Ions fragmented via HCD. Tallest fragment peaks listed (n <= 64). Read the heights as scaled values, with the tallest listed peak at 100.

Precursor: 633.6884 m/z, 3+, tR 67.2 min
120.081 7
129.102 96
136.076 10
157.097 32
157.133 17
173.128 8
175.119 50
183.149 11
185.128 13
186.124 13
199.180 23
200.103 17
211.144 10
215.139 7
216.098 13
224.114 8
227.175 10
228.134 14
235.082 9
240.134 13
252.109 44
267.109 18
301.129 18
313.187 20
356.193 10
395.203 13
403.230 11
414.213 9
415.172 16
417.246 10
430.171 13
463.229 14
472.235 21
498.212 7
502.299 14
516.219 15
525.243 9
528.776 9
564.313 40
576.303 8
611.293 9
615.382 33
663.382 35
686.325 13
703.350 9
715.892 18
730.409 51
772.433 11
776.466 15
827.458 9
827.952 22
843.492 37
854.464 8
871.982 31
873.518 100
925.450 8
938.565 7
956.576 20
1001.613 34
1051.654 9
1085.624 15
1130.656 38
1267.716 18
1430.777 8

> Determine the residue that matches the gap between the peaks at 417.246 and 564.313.
gap=147.067; residue=phenylalanine (F); residue mass=147.068

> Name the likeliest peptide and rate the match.
- [Carbamyl]-LAQLYHEKPLVFLER	99%

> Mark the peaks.
175.119 y1 | 417.246 y3 | 564.313 y4 | 663.382 y5 | 776.466 y6 | 873.518 y7 | 1001.613 y8 | 1130.656 y9 | 1267.716 y10 | 1430.777 y11 | 715.892 y11(2+) | 772.433 y12(2+) | 871.982 y14(2+) | 157.097 b1 | 228.134 b2 | 356.193 b3 | 827.458 y13-H2O(2+) | 827.952 y13-NH3(2+) | 854.464 b14-NH3(2+) | 129.102 a1 | 183.149 internal-PL-CO | 200.103 internal-AQ | 211.144 internal-PL | 267.109 internal-HE | 301.129 internal-YH | 313.187 internal-AQL | 395.203 internal-HEK | 414.213 internal-LYH | 430.171 internal-YHE | 120.081 Imm-F | 136.076 Imm-Y

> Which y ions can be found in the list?
y1, y3, y4, y5, y6, y7, y8, y9, y10, y11, y12 and y14.

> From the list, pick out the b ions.
b1, b2 and b3.